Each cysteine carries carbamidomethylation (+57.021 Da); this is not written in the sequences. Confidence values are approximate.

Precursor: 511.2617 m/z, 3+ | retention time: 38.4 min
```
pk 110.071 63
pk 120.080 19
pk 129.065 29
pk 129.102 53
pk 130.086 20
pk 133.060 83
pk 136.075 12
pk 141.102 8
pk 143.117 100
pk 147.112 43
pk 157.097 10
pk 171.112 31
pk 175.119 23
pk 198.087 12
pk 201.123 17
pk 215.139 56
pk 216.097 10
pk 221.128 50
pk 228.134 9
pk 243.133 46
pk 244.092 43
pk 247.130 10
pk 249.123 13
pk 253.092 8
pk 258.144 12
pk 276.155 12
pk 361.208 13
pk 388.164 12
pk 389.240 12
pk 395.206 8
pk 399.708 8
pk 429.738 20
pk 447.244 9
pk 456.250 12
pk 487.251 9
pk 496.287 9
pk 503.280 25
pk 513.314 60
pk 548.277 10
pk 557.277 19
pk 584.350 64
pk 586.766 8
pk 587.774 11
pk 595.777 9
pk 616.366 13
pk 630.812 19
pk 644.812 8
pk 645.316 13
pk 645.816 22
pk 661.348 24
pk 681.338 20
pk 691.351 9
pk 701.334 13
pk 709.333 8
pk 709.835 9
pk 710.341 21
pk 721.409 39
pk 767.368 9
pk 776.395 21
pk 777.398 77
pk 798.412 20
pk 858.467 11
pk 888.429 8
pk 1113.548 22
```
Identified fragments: 147.11 y1 +K, 661.35 y6, 798.41 y7 +H, 399.71 y7²⁺, 456.25 y8²⁺ +L, 1113.55 y10 +SD, 557.28 y10²⁺, 630.81 y11²⁺ +F, 681.34 y12²⁺ +T, 171.11 b2 +AV, 129.10 y1-H2O, 130.09 y1-NH3, 447.24 y8-H2O²⁺, 548.28 y10-H2O²⁺, 143.12 a2, 110.07 imm(H), 120.08 imm(F)
Peptide call: AVTFSDLHTEQGVK (near certain, 99%)
Modified residues: none
Elemental formula: C67H106N18O23
Precursor mass error: -3.0 ppm
Matched intensity: 33%
Cleavages seen: 7 of 13

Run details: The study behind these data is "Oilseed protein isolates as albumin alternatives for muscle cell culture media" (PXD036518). The sample: organism: Brassica napus; material: rapeseed protein isolate; extract: alkaline extraction, acid precipitation, soluble at pH 7.2, ultrafiltration 3 kDa. Protein cleavage by trypsin. Acquisition details: instrument Orbitrap Exploris 480, fragmentation HCD.